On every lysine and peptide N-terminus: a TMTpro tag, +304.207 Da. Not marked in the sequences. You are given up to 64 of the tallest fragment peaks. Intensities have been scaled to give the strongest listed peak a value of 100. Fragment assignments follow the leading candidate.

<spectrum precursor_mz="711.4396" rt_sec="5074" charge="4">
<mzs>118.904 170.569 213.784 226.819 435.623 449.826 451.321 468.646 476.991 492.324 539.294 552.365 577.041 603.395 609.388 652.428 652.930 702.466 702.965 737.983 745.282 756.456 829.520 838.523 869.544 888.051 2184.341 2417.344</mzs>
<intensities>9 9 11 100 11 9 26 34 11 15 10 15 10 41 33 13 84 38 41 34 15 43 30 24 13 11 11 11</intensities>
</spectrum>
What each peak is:
- y1, 451.321
- y2, 552.365
- y3, 609.388
- y4, 756.456
- y5, 869.544
- b7²⁺, 603.395
- b8²⁺, 652.930
- b9²⁺, 702.466
- b10²⁺, 737.983
- b13²⁺, 838.523
- b14²⁺, 888.051
- b13-H2O²⁺, 829.520
- b9²⁺ iso1, 702.965
Call: KLGAAGVVVAGSGVQAIFGTK
Confidence: 99%
Competing matches: nothing close
Modified residues: only the fixed ones
Formula: C111[13C]21H223N27[15N]6O34
Monoisotopic mass: 2841.7262 Da
Error: +1.1 ppm
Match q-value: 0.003

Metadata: The protease used was trypsin. The spectra were recorded on Orbitrap Fusion Lumos.